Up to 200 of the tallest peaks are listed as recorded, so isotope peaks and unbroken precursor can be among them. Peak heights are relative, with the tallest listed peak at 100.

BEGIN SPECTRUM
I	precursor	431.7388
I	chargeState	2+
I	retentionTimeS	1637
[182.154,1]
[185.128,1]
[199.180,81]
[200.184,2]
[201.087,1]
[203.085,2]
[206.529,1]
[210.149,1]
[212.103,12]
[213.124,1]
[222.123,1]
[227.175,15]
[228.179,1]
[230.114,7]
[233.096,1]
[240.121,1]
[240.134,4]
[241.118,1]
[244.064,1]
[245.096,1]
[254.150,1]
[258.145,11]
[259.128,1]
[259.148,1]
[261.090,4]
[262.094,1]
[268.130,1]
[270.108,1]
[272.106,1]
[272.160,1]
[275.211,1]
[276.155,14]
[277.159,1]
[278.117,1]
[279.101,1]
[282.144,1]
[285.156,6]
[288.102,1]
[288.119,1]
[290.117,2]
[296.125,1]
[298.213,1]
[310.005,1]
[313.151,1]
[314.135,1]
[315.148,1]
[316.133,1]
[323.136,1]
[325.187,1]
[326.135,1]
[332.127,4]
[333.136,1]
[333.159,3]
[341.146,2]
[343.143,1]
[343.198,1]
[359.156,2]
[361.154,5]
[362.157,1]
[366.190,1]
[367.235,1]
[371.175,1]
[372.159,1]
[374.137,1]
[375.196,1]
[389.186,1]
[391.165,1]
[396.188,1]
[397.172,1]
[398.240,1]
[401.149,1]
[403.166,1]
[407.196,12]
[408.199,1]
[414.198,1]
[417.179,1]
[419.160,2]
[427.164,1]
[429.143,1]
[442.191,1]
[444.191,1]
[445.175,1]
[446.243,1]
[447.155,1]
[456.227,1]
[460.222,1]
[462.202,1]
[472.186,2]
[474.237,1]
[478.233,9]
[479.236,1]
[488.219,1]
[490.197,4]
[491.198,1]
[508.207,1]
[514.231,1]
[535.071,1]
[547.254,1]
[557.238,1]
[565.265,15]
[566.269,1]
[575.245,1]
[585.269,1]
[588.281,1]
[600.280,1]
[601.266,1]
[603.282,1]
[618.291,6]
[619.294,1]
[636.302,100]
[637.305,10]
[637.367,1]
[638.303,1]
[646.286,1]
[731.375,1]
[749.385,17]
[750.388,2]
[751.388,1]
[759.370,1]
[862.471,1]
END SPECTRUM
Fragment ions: 276.155: y2 | 407.196: y3 | 478.233: y4 | 565.265: y5 | 636.302: y6 | 749.385: y7 | 375.196: y7^2 | 227.175: b2 | 298.213: b3 | 258.145: y2-H2O | 259.128: y2-NH3 | 389.186: y3-H2O | 460.222: y4-H2O | 547.254: y5-H2O | 618.291: y6-H2O | 731.375: y7-H2O | 366.190: y7-H2O^2 | 367.235: b4-H2O | 199.180: a2 | 862.471: parent | 185.128: int. IA | 203.085: int. AM | 212.103: int. ASA-H2O | 230.114: int. ASA | 233.096: int. ME-CO | 254.150: int. IAS-H2O | 261.090: int. ME | 272.106: int. SAM-H2O | 272.160: int. IAS | 290.117: int. SAM | 332.127: int. AME | 343.198: int. IASA | 361.154: int. ASAM | 419.160: int. SAME | 200.184: a2 isotope | 228.179: b2 isotope | 259.148: y2-H2O isotope | 262.094: int. ME isotope | 277.159: y2 isotope | 362.157: int. ASAM isotope | 408.199: y3 isotope | 479.236: y4 isotope | 566.269: y5 isotope | 619.294: y6-H2O isotope | 637.305: y6 isotope | 638.303: y6 2nd isotope | 750.388: y7 isotope | 751.388: y7 2nd isotope
Assignment: LIASAMEK, very strong, 99%
Theoretical neutral mass: 861.4630 Da; Precursor error: +0.1 ppm; Explained intensity: 87%; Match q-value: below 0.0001; From protein: Mitochondrial heat shock protein 60-like protein (CTHT_0006080, G0RYB3); Residues: 187-194; Species: Chaetomium thermophilum; Stretches of unproven order: E7-K8

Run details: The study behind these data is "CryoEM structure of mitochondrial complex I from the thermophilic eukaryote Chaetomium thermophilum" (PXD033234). The sample comes from Thermochaetoides thermophila. Sample details: material: purified mitochondrial complex I. Proteins were subjected to digestion with trypsin. The mass spectrometer used was Orbitrap Fusion Lumos, with HCD as the fragmentation method.